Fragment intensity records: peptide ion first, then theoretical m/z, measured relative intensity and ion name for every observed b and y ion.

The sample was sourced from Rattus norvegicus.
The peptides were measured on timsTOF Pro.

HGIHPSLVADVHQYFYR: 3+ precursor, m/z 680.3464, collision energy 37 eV
[308.172, 66] b_3
[445.231, 49] b_4
[456.756, 57] b_9++
[457.219, 51] y_6++
[485.251, 48] y_3
[506.754, 8] y_7++
[629.315, 52] b_6
[648.314, 71] y_4
[649.320, 89] y_10++
[776.373, 100] y_5
[797.904, 45] y_13++
[841.468, 54] b_8
[866.434, 57] y_14++
[913.432, 44] y_6
[1012.500, 26] y_7
[1027.532, 26] b_10
[1126.600, 71] b_11

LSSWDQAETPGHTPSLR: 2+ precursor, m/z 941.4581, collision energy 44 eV
[472.288, 58] y_4
[573.336, 11] y_5
[589.262, 36] b_5
[710.394, 71] y_6
[717.320, 86] b_6
[767.416, 43] y_7
[864.469, 100] y_8
[965.516, 39] y_9
[1018.448, 65] b_9
[1094.559, 62] y_10
[1165.596, 53] y_11
[1293.655, 10] y_12
[1309.581, 50] b_12

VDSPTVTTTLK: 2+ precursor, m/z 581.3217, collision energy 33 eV
[215.103, 68] b_2
[260.197, 38] y_2
[462.292, 82] y_4
[500.235, 66] b_5
[563.340, 77] y_5
[662.408, 100] y_6
[763.456, 75] y_7
[860.509, 96] y_8
[902.447, 62] b_9
[947.541, 94] y_9
[1062.568, 66] y_10

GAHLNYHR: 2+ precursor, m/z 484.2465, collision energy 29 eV
[266.125, 78] b_3
[379.209, 47] b_4
[475.241, 75] y_3
[589.284, 47] y_4
[702.368, 100] y_5
[793.374, 47] b_7
[839.427, 77] y_6